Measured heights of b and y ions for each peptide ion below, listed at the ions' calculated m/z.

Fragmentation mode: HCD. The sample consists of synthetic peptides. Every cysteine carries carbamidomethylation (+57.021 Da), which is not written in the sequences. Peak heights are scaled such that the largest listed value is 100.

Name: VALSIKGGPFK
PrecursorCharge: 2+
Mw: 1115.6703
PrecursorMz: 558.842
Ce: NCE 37
mz: [147.113,171.113,284.197,294.181,317.190,371.229,373.732,391.234,417.248,448.255,473.790,505.277,509.308,633.372,726.451,746.456,833.488,946.572,1017.609]
I: [35,83,11,10,5,10,6,25,28,26,22,100,22,71,7,34,100,42,19]
ion: ["y1","b2","b3","y2","y6^2","b4","y7^2","y3","y8^2","y4","y9^2","y5","y10^2","y6","b8","y7","y8","y9","y10"]

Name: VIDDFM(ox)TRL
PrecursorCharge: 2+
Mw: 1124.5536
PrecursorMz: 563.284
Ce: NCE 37
mz: [132.102,213.160,288.203,328.187,342.181,389.251,536.286,683.354,737.317,798.381,913.408,1026.492]
I: [4,34,12,4,2,19,14,40,12,34,100,13]
ion: ["y1","b2","y2","b3","y5^2","y3","y4","y5","b6","y6","y7","y8"]

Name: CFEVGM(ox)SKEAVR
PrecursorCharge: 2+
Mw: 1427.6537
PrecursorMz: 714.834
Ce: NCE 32
mz: [175.119,308.106,437.149,496.763,561.285,689.394,836.429,893.451,992.519,1121.562]
I: [22,50,100,22,15,20,12,57,30,25]
ion: ["y1","b2","b3","y9^2","y10^2","y6","y7","y8","y9","y10"]

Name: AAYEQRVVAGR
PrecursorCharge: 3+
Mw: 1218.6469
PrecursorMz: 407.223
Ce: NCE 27
mz: [143.081,175.119,232.140,303.178,306.145,329.211,393.241,402.246,409.711,457.762,501.314,539.294,574.812,719.347,818.416]
I: [7,2,1,3,1,1,21,3,1,27,2,100,35,1,1]
ion: ["b2","y1","y2","y3","b3","y6^2","y7^2","y4","b7^2","y8^2","y5","y9^2","y10^2","b6","b7"]

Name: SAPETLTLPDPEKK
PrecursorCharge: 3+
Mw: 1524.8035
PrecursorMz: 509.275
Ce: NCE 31
mz: [147.113,159.076,251.155,275.208,357.195,501.303,571.327,616.330,635.848,684.374,713.383,826.467,927.515,1040.599,1141.646]
I: [30,44,20,16,71,77,10,12,4,53,100,11,21,5,11]
ion: ["y1","b2","y4^2","y2","y6^2","y4","y10^2","y5","y11^2","y12^2","y6","y7","y8","y9","y10"]

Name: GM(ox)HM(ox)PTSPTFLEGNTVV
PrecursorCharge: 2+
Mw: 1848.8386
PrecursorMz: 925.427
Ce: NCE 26
mz: [118.086,217.155,318.202,342.123,432.245,489.158,489.267,560.234,586.211,616.776,618.309,681.297,687.259,709.808,731.393,766.829,774.291,817.353,866.887,878.462,972.391,1076.562,1119.460,1163.594,1232.544,1361.586,1418.608,1508.730,1532.651,1633.698]
I: [1,12,6,11,3,61,6,10,1,18,13,29,20,14,13,32,40,100,39,4,13,16,28,6,37,32,11,1,9,2]
ion: ["y1","y2","y3","b3","y4","b4","y5","b10^2","b5","b11^2","y6","b12^2","b6","b13^2","y7","b14^2","b7","b15^2","b16^2","y8","b9","y10","b10","y11","b11","b12","b13","y14","b14","b15"]

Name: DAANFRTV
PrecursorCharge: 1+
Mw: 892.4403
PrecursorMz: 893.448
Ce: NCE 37
mz: [187.071,219.134,258.108,372.151,519.220,522.303,636.346,675.321,776.369,778.421]
I: [83,11,42,46,15,14,8,34,12,100]
ion: ["b2","y2","b3","b4","b5","y4","y5","b6","b7","y7"]

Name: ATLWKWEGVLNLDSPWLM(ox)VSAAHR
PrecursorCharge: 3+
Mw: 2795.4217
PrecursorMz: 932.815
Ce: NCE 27
mz: [173.092,175.119,286.176,312.178,383.215,394.198,450.740,454.252,472.255,541.284,543.779,592.306,635.822,640.353,649.848,706.390,749.877,786.430,787.388,863.441,900.472,915.472,972.494,1071.562,1086.551,1099.047,1183.604,1270.636,1298.689,1385.663,1526.800,1613.832]
I: [5,25,6,22,19,7,11,22,20,53,7,100,52,41,14,7,10,23,58,10,40,26,13,35,19,8,51,24,18,21,11,22]
ion: ["b2","y1","b3","y2","y3","y7^2","y8^2","y4","b4","y5","y9^2","y10^2","y11^2","y6","b11^2","b12^2","y13^2","b6","y7","y15^2","y8","b7","b8","b9","y9","y19^2","y10","y11","b11","y12","b13","b14"]

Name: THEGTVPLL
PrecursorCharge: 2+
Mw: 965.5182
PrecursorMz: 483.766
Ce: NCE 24
mz: [132.102,239.114,245.186,313.151,342.239,361.677,368.156,418.219,425.178,441.307,526.226,625.294,722.347,728.419,835.431]
I: [23,3,5,2,63,64,2,5,1,1,6,100,4,1,36]
ion: ["y1","b2","y2","b6^2","y3","b7^2","b3","b8^2","b4","y4","b5","b6","b7","y7","b8"]

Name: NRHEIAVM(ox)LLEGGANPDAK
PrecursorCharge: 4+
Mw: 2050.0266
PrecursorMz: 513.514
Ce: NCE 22
mz: [147.113,215.618,218.150,269.130,308.158,323.164,325.672,336.669,360.859,361.191,365.180,398.553,410.725,429.701,430.230,441.568,460.575,479.582,484.243,486.243,540.785,541.275,544.273,597.327,611.969,615.310,650.337,661.848,672.331,690.359,718.869,721.374,729.353,754.388,811.409,820.442,858.395,967.478,971.479]
I: [1,1,2,1,1,13,1,1,5,3,4,8,4,2,12,2,2,1,69,2,100,38,7,12,2,4,3,10,7,2,5,1,31,2,1,1,36,1,1]
ion: ["y1","y4^2","y2","b4^2","y6^2","b8^3","b5^2","y7^2","b9^3","b6^2","y8^2","b10^3","b7^2","y9^2","y4","b11^3","b12^3","b13^3","b8^2","y10^2","b9^2","b15^3","y5","b10^2","b17^3","y6","b5","b11^2","y7","b12^2","b13^2","b6","y8","b14^2","b15^2","b7","y9","b8","y10"]

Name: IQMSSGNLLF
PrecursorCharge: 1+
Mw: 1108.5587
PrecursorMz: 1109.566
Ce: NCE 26
mz: [242.150,373.190,718.319,831.403,868.423,944.487]
I: [14,12,24,100,19,75]
ion: ["b2","b3","b7","b8","y8","b9"]

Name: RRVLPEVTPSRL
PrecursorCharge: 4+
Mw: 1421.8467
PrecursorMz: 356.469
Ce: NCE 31
mz: [157.108,236.648,263.185,311.711,375.235,376.232,412.278,425.767,472.288,573.336,622.415,751.457]
I: [2,9,14,9,9,100,6,12,52,3,2,8]
ion: ["b2^2","y4^2","b4^2","b5^2","y3","b6^2","b3","b7^2","y4","y5","b5","b6"]

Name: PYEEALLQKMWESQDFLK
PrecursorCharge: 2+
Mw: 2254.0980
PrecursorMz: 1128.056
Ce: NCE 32
mz: [147.113,260.197,261.123,390.166,407.265,519.209,522.292,590.246,650.351,703.330,720.353,737.383,776.895,816.414,833.437,866.425,867.414,868.956,924.927,933.477,944.472,997.998,1052.505,1072.567,1079.530,1183.545,1203.608,1311.640,1389.687,1439.699,1518.730,1552.783,1605.762,1665.867,1736.904,1848.847,1994.989,1995.916]
I: [18,24,49,75,35,66,22,100,13,85,4,49,3,38,9,28,8,5,18,10,20,13,48,11,13,61,19,52,11,41,12,42,2,17,13,6,3,3]
ion: ["y1","y2","b2","b3","y3","b4","y4","b5","y5","b6","y11^2","y6","y12^2","b7","y13^2","y7","b14^2","y14^2","b15^2","y15^2","b8","y16^2","y8","b9","y17^2","y9","b10","y10","b11","y11","b12","y12","b13","y13","y14","b15","y16","b16"]

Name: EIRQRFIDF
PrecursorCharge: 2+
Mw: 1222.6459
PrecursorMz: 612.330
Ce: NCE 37
mz: [166.086,243.134,281.113,342.201,399.235,415.735,472.277,529.791,547.809,697.367,825.425]
I: [36,6,18,31,9,6,12,100,51,8,22]
ion: ["y1","b2","y2","b5^2","b3","b6^2","b7^2","b8^2","y8^2","y5","y6"]